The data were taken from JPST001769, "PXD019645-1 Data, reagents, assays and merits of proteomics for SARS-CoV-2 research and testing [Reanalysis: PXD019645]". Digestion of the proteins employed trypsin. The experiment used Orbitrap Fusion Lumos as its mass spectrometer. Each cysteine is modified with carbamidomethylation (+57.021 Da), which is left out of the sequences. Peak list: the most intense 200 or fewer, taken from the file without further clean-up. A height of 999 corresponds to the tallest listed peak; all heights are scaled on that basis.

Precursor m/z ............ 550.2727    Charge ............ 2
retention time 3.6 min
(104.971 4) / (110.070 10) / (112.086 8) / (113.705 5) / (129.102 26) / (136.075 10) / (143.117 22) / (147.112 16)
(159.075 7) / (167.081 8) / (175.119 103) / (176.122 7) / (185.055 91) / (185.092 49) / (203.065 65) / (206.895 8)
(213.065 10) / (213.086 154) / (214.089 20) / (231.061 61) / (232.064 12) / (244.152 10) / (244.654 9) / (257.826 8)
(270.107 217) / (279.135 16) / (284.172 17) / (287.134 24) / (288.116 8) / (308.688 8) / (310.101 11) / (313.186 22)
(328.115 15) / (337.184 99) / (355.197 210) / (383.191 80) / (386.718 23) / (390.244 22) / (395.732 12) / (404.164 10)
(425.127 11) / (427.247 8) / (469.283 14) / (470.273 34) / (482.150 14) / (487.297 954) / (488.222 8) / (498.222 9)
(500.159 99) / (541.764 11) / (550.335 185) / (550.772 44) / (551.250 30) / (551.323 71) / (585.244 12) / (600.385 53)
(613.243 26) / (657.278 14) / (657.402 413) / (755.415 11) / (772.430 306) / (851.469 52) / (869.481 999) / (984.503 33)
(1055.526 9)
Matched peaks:
| m/z | ion |
|---|---|
| 175.119 | y1 |
| 390.244 | y3 |
| 487.297 | y4 |
| 600.385 | y5 |
| 657.402 | y6 |
| 772.430 | y7 |
| 386.718 | y7^2 |
| 869.481 | y8 |
| 984.503 | y9 |
| 231.061 | b2 |
| 328.115 | b3 |
| 500.159 | b5 |
| 613.243 | b6 |
| 469.283 | y4-H2O |
| 470.273 | y4-NH3 |
| 851.469 | y8-H2O |
| 310.101 | b3-H2O |
| 425.127 | b4-H2O |
| 482.150 | b5-H2O |
| 203.065 | a2 |
| 167.081 | internal PS-H2O |
| 185.092 | internal PS |
| 213.086 | internal DP |
| 270.107 | internal PDG |
| 313.186 | internal PSK |
| 355.197 | internal GIPS |
| 383.191 | internal PDGI |
| 112.086 | imm(R-NH3) |
| 176.122 | y1 isotope |
| 214.089 | internal DP isotope |
| 232.064 | b2 isotope |
Assignment: DDPDGIPSKR
Probability: 0.99
Competing matches: none close
Mods: none; Chemical formula: C45H74N14O18; Monoisotopic mass: 1098.5306 Da; Matched intensity: 83%; Order not fixed by the main ion series: S8-K9